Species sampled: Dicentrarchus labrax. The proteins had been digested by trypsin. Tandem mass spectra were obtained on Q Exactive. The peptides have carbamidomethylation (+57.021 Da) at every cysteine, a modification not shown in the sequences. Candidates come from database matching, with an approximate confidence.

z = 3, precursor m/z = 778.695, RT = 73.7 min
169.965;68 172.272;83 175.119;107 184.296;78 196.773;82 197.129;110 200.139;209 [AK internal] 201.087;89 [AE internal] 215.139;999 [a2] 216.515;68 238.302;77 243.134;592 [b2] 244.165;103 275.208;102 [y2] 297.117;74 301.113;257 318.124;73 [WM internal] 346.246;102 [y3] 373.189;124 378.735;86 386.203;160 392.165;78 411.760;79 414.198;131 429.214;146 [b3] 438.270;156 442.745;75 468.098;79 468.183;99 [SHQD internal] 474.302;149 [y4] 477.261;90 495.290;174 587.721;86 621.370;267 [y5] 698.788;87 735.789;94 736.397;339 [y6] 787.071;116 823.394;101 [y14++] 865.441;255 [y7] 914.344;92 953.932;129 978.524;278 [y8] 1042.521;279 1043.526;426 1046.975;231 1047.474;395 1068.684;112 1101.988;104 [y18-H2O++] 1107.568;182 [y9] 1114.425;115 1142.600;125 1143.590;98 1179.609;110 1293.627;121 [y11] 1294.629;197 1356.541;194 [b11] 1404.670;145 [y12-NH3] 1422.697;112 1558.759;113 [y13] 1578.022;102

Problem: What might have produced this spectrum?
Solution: IEWMESHQDAELEDFQAKK 99%

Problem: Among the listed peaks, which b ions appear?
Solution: b2, b3 and b11.

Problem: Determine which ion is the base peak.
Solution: m/z: 215.139 | Ion: a2 | Description: the first 2 residues (IE), charge 1+, minus CO